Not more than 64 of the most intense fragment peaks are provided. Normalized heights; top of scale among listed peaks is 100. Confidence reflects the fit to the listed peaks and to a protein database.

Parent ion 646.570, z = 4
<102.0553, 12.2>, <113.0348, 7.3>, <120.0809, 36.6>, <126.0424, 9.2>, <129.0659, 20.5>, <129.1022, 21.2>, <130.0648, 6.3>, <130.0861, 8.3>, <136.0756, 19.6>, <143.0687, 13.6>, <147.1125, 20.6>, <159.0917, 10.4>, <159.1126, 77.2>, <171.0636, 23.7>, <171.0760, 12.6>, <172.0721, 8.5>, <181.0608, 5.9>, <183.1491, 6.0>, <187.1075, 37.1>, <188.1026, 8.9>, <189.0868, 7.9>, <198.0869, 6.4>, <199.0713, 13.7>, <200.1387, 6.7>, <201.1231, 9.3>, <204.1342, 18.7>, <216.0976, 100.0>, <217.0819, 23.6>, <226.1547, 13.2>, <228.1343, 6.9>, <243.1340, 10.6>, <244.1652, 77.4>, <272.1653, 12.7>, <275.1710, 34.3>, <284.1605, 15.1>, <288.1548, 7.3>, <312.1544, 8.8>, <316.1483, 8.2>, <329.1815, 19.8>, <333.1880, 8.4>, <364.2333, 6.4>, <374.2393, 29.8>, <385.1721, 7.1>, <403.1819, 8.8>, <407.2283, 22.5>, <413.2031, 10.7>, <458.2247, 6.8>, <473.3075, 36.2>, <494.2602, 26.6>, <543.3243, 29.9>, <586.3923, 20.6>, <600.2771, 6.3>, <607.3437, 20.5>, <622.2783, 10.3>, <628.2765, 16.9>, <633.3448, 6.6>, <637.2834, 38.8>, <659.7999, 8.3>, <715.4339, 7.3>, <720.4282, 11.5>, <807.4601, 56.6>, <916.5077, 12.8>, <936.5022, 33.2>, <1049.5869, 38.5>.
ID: SVTDVTQNNFHNYFGGSEIVVAGK
Conf.: 99%
Next best: n/a
Share of listed intensity explained: 36%
Protein's organism: Homo sapiens
Neutral mass: 2582.251 Da
Stretches of unproven order: S1-V2, V5-F14, G15-S17
Annotated peaks: 102.06 -> imm E; 120.08 -> imm F; 129.10 -> y_1-H2O; 130.09 -> y_1-NH3; 136.08 -> imm Y; 147.11 -> y_1; 159.11 -> a_2; 187.11 -> b_2; 204.13 -> y_2; 228.13 -> int(VAG); 275.17 -> y_3; 288.15 -> b_3; 316.15 -> int(VTD); 329.18 -> int(VTQ); 374.24 -> y_4; 385.17 -> b_4-H2O; 403.18 -> b_4; 473.31 -> y_5; 586.39 -> y_6; 715.43 -> y_7; 916.51 -> y_10

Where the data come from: Sample source (organism): Homo sapiens. Experimental condition: extract: depleted plasma, basic reversed-phase peptide fraction; fraction: 3. Note that fragmentation was by HCD.